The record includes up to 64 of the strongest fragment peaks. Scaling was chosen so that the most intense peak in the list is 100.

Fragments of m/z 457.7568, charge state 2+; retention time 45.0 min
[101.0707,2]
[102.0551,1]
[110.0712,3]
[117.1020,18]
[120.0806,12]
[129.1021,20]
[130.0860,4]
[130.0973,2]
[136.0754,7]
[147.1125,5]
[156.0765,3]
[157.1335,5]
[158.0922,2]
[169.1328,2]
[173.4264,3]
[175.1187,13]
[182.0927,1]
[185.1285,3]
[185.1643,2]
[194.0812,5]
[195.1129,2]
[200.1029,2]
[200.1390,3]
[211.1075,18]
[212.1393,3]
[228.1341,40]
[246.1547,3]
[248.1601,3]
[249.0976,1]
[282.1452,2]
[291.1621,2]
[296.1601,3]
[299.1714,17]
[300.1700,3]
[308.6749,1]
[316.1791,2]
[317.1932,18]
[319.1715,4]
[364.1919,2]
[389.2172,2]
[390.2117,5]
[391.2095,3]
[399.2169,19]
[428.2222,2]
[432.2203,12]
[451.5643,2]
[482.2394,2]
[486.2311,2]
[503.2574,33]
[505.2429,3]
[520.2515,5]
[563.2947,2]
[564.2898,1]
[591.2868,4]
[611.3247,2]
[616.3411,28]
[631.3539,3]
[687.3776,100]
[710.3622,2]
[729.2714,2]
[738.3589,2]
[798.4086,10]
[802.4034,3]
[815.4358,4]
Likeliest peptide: VQALAAADR
How sure: 45%
Runners-up: QVALAAADR - 30%; something unlisted - 25%
Precursor neutral mass: 913.499 Da
Peaks accounted for, assuming the first:
[101.0707,2] [imm Q]
[102.0551,1] [?]
[110.0712,3] [?]
[117.1020,18] [?]
[120.0806,12] [?]
[129.1021,20] [?]
[130.0860,4] [?]
[130.0973,2] [?]
[136.0754,7] [?]
[147.1125,5] [?]
[156.0765,3] [?]
[157.1335,5] [internal AL-CO]
[158.0922,2] [y1-NH3]
[169.1328,2] [?]
[173.4264,3] [?]
[175.1187,13] [y1]
[182.0927,1] [?]
[185.1285,3] [internal AL]
[185.1643,2] [?]
[194.0812,5] [?]
[195.1129,2] [?]
[200.1029,2] [internal QA]
[200.1390,3] [a2]
[211.1075,18] [b2-NH3]
[212.1393,3] [?]
[228.1341,40] [b2]
[246.1547,3] [?]
[248.1601,3] [?]
[249.0976,1] [?]
[282.1452,2] [b3-NH3]
[291.1621,2] [?]
[296.1601,3] [?]
[299.1714,17] [b3]
[300.1700,3] [?]
[308.6749,1] [y6(2+)]
[316.1791,2] [?]
[317.1932,18] [?]
[319.1715,4] [?]
[364.1919,2] [?]
[389.2172,2] [?]
[390.2117,5] [?]
[391.2095,3] [?]
[399.2169,19] [y8-H2O(2+)]
[428.2222,2] [?]
[432.2203,12] [y4]
[451.5643,2] [?]
[482.2394,2] [?]
[486.2311,2] [y5-NH3]
[503.2574,33] [y5]
[505.2429,3] [?]
[520.2515,5] [?]
[563.2947,2] [?]
[564.2898,1] [?]
[591.2868,4] [?]
[611.3247,2] [?]
[616.3411,28] [y6]
[631.3539,3] [?]
[687.3776,100] [y7]
[710.3622,2] [?]
[729.2714,2] [?]
[738.3589,2] [?]
[798.4086,10] [y8-NH3]
[802.4034,3] [?]
[815.4358,4] [y8]
Likely co-fragmented peptide: RYAEAFKNVDR [z=3] - 389.2172: y3; 391.2095: b3; 520.2515: b4; 591.2868: b5; 631.3539: y5; 738.3589: b6

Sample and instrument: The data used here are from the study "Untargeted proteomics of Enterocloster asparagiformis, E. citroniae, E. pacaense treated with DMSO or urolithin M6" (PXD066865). Sample conditions: material: cell lysate; treatment: vehicle (DMSO); time: 4 h. Cleaved with trypsin. Data acquired on Orbitrap Fusion.